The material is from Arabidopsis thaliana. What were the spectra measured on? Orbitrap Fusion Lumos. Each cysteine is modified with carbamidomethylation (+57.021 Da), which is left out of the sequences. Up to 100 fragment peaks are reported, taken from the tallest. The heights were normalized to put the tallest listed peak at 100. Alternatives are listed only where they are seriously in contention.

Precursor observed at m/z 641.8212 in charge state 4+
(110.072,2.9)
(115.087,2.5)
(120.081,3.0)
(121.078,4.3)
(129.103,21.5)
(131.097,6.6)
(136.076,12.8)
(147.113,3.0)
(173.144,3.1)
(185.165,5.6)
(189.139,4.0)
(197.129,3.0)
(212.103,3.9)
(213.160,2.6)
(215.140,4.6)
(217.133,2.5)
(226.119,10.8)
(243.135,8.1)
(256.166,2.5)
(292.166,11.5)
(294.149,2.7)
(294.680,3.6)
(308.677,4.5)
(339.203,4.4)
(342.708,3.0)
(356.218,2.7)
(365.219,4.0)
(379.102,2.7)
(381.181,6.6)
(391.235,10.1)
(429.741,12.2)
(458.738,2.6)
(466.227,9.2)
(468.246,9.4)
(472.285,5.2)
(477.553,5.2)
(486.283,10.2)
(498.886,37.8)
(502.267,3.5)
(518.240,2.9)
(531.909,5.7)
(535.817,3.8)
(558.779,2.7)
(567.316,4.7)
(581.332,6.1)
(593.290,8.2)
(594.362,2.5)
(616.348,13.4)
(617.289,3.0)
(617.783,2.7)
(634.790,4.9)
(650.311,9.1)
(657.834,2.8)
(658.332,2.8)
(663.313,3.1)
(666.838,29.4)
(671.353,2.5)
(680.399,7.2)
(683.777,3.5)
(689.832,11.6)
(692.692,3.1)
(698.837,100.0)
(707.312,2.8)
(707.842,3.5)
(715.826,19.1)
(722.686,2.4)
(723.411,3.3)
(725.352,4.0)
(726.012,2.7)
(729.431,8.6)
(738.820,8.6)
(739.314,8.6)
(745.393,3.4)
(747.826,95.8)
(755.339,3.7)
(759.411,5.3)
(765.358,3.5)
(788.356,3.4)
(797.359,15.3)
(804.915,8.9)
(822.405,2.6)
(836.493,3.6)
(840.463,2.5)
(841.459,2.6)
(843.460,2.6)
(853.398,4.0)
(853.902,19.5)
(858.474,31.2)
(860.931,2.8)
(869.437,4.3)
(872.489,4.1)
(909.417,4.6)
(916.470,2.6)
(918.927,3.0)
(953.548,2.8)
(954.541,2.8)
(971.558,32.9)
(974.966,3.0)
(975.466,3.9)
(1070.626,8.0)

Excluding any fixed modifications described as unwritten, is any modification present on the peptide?
Yes, list phosphorylation on S12 and oxidation on M20.

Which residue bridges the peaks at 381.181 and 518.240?
They sit 137.059 apart, and that matches histidine (H) (residue mass 137.059).

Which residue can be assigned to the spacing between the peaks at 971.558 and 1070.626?
A gap of 99.068 fits valine (V), residue mass 99.068.

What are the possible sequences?
YKVPQLEIVPNS(+79.97)AEERLHSM(+15.99)K
P(correct): 99%

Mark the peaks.
* 110.07 = immonium H
* 129.10 = y1-H2O
* 136.08 = immonium Y
* 147.11 = y1
* 185.17 = internal IV-CO
* 197.13 = internal VP
* 212.10 = internal PN
* 213.16 = internal IV
* 215.14 = internal LE-CO
* 226.12 = internal PQ
* 243.14 = internal LE
* 292.17 = b2
* 294.15 = y2
* 308.68 = b5^2
* 339.20 = internal PQL
* 356.22 = internal LEI
* 365.22 = b6^2
* 379.10 = internal PNS(+79.97)
* 381.18 = y3
* 391.24 = b3
* 429.74 = b7^2
* 458.74 = y7^2
* 468.25 = internal PQLE
* 486.28 = b8^2
* 498.89 = y12^3
* 518.24 = y4
* 531.91 = y13^3
* 535.82 = b9^2
* 558.78 = y9^2
* 581.33 = internal PQLEI
* 593.29 = y10-H3PO4^2
* 616.35 = b5
* 650.31 = y16^3
* 680.40 = internal PQLEIV
* 698.84 = y12-H3PO4^2
* 715.83 = y12-CH4SO^2
* 725.35 = y18^3
* 729.43 = b6
* 738.82 = y12-H2O^2
* 739.31 = y12-NH3^2
* 747.83 = y12^2
* 765.36 = y13-CH4SO^2
* 788.36 = y13-H2O^2
* 797.36 = y13^2
* 804.92 = y14-H3PO4^2
* 840.46 = b7-H2O
* 841.46 = b7-H2O iso1
* 853.90 = y14^2
* 858.47 = b7
* 869.44 = y15-H3PO4^2
* 909.42 = y15-H2O^2
* 916.47 = y7
* 953.55 = b8-H2O
* 954.54 = b8-H2O iso1
* 971.56 = b8
* 974.97 = y16^2
* 975.47 = y16^2 iso1
* 1070.63 = b9

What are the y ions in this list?
y1, y2, y3, y4, y7, y9, y12, y13, y14, y16 and y18.

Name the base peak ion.
The signal at m/z 698.837 is annotated y12-H3PO4^2: the last 12 residues (PNSAEERLHSMK), charge 2+ after loss of phosphoric acid.

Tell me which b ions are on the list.
b2, b3, b5, b6, b7, b8 and b9.

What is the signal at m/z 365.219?
m/z 365.219 is due to b6^2, that is, the first 6 residues (YKVPQL), charge 2+.